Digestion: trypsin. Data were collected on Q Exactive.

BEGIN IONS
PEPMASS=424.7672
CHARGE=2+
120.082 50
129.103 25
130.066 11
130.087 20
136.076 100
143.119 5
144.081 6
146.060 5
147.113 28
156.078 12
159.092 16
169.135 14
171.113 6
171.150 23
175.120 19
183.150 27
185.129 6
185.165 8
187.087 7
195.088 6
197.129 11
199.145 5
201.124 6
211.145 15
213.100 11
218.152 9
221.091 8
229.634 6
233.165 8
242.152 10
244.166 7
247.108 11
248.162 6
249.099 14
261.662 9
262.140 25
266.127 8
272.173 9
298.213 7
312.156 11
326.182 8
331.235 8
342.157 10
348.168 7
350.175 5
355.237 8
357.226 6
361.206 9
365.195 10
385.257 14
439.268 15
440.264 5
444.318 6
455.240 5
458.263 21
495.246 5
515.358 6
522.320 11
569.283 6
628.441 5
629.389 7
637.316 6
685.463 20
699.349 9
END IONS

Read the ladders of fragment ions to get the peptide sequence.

The precursor at m/z 424.7672, charge 2+, has a neutral mass of 847.520 Da.

y ladder, starting at 19.018 for water plus a proton, read from the C-terminus:
y1 147.113: +128.095 = K
y2 218.152: +71.039 = A
y3 331.235: +113.083 = L/I
y4 444.318: +113.083 = L/I
y5 515.358: +71.040 = A
y6 628.441: +113.083 = L/I
y7 685.463: +57.022 = G
MH+ minus the last y ion: 163.06 = Y

For the matched peptide, YGLALLAK, the calculated mass is 847.517 Da. The mass differences alone cannot distinguish L from I.

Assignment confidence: 99%
Assignments:
129.103: y1-H2O
130.087: y1-NH3
136.076: Y immonium
147.113: y1
201.124: y2-NH3
218.152: y2
221.091: b2
242.152: int(GLA)
298.213: int(LAL)
331.235: y3
355.237: int(GLAL)
444.318: y4
515.358: y5
628.441: y6
685.463: y7